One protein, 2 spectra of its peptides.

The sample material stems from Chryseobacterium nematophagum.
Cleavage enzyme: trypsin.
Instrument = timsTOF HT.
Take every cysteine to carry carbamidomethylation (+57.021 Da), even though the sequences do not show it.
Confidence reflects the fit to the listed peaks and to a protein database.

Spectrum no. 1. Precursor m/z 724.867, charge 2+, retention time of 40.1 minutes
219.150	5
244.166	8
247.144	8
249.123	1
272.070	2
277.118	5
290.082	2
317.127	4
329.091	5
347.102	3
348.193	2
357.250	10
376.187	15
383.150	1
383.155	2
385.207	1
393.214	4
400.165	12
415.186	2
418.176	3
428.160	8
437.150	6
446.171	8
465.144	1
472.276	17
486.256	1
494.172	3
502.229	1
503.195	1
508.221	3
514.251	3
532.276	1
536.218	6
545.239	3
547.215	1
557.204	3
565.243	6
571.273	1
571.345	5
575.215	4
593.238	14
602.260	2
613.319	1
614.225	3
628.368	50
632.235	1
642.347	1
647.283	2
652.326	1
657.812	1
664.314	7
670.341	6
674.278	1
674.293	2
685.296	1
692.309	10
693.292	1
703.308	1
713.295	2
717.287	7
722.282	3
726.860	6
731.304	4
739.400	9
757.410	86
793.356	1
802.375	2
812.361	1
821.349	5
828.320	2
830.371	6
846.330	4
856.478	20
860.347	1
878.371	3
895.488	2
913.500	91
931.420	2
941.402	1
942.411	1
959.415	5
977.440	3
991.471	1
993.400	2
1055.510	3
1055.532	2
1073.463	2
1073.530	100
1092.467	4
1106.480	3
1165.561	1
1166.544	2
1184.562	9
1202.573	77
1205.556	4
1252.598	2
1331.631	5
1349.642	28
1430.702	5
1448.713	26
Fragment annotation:
m/z 244.166: y(2) +PK
m/z 357.250: y(3) +L
m/z 472.276: y(4) +D
m/z 571.345: y(5) +V
m/z 628.368: y(6) +G
m/z 757.410: y(7) +E
m/z 856.478: y(8) +V
m/z 913.500: y(9) +G
m/z 1073.530: y(10) +C
m/z 1202.573: y(11) +E
m/z 1349.642: y(12) +F
m/z 247.144: b(2) +VF
m/z 376.187: b(3) +E
m/z 536.218: b(4) +C
m/z 593.238: b(5) +G
m/z 692.309: b(6) +V
m/z 821.349: b(7) +E
m/z 878.371: b(8) +G
m/z 977.440: b(9) +V
m/z 1092.467: b(10) +D
m/z 1205.556: b(11) +L
m/z 739.400: y(7)-H2O
m/z 895.488: y(9)-H2O
m/z 1055.510: y(10)-H2O
m/z 1184.562: y(11)-H2O
m/z 1331.631: y(12)-H2O
m/z 674.293: b(6)-H2O
m/z 219.150: a(2)
m/z 348.193: a(3)
m/z 508.221: a(4)
m/z 565.243: a(5)
m/z 664.314: a(6)
m/z 793.356: a(7)
m/z 1448.713: precursor
m/z 249.123: int. FE-CO
m/z 272.070: int. EC-H2O
m/z 277.118: int. FE
m/z 290.082: int. EC
m/z 317.127: int. CGV
m/z 329.091: int. ECG-H2O
m/z 347.102: int. ECG
m/z 385.207: int. VEGV
m/z 437.150: int. FEC
m/z 446.171: int. ECGV
m/z 494.172: int. FECG
ID: VFECGVEGVDLPK 0.99

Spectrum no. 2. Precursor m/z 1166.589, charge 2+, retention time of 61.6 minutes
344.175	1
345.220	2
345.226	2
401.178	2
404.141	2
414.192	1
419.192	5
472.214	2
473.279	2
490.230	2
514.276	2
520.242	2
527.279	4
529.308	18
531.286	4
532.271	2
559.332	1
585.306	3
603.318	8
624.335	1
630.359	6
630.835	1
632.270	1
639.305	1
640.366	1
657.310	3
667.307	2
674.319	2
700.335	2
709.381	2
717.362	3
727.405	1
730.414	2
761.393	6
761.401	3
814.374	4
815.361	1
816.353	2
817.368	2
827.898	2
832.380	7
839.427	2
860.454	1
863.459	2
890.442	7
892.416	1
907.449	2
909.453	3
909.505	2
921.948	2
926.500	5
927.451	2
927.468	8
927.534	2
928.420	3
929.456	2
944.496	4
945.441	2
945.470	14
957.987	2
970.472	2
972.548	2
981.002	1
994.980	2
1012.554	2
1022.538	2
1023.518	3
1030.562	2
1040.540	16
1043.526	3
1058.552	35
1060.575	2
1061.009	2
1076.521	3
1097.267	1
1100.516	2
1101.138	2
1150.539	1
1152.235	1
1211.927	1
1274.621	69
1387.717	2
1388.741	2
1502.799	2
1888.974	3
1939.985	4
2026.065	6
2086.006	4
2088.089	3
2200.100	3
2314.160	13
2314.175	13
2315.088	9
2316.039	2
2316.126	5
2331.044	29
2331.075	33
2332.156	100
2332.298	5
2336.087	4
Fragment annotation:
m/z 345.226: y(3) +VAR
m/z 529.308: y(5) +PS
m/z 630.359: y(6) +T
m/z 761.401: y(7) +M
m/z 890.442: y(8) +E
m/z 1076.521: y(9) +W
m/z 1274.621: y(11) +PT
m/z 1387.717: y(12) +I
m/z 419.192: b(4)
m/z 532.271: b(5) +L
m/z 603.318: b(6) +A
m/z 717.362: b(7) +N
m/z 832.380: b(8) +D
m/z 945.470: b(9) +L
m/z 1058.552: b(10) +I
m/z 401.178: b(4)-H2O
m/z 514.276: b(5)-H2O
m/z 585.306: b(6)-H2O
m/z 700.335: b(7)-NH3
m/z 814.374: b(8)-H2O
m/z 815.361: b(8)-NH3
m/z 927.468: b(9)-H2O
m/z 1040.540: b(10)-H2O
m/z 1030.562: a(10)
m/z 2332.156: precursor
ID: MSSILANDLIPTWEMTPSVAR 0.99

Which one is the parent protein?
T9SS C-terminal target domain-containing protein (D1632_16740, A0A3M7L8S5).

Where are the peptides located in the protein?
VFECGVEGVDLPK (169-181), MSSILANDLIPTWEMTPSVAR (495-515).

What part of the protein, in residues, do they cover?
Coverage = 34/732 residues = 5%.